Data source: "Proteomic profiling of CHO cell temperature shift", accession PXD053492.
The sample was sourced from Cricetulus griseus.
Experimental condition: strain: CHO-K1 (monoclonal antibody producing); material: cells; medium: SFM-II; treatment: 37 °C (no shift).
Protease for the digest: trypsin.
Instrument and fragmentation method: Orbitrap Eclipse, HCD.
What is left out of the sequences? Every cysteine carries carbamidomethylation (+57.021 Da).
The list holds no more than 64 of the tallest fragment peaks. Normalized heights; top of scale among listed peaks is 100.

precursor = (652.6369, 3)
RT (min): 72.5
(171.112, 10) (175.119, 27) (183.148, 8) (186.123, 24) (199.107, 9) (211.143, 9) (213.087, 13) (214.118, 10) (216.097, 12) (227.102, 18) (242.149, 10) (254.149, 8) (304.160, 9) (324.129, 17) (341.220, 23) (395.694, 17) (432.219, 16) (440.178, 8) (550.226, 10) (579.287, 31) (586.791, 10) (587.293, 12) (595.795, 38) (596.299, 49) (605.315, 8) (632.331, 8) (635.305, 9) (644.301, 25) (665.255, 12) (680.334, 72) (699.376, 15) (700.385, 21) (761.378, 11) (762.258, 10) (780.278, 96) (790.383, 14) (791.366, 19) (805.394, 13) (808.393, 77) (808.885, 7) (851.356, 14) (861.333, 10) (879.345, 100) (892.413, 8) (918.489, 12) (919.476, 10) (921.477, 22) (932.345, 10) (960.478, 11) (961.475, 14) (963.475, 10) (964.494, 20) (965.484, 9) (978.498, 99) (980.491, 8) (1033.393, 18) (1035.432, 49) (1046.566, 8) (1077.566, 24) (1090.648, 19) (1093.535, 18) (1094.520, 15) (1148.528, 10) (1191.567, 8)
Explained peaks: 175.119 (y1 +R) | 304.160 (y2 +E) | 432.219 (y3 +Q) | 579.287 (y4 +F) | 680.334 (y5 +T) | 808.393 (y6 +Q) | 921.477 (y7 +L) | 978.498 (y8 +G) | 1077.566 (y9 +V) | 324.129 (b3 +HGE) | 550.226 (b5 +PE) | 665.255 (b6 +D) | 780.278 (b7 +D) | 879.345 (b8 +V) | 440.178 (b8++) | 1035.432 (b10 +VG) | 1148.528 (b11 +L) | 790.383 (y6-H2O) | 791.366 (y6-NH3) | 395.694 (y6-H2O++) | 961.475 (y8-NH3) | 861.333 (b8-H2O) | 851.356 (a8) | 171.112 (internal-GL) | 199.107 (internal-EP-CO) | 227.102 (internal-EP) | 242.149 (internal-LQ)
Possible sequences: {"HGEPEDDVVGLQTFQER": "high"}
Mods: none | Chemical formula: C83H126N24O31 | Calculated monoisotopic mass: 1954.9021 Da | Error: -6.7 ppm | Matched intensity: 61% | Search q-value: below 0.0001 | Protein: Nuclear pore complex protein Nup155 (Nup155, A0A8C2N6I4) | Taxon: Cricetulus griseus | Neutral mass: 1954.889 Da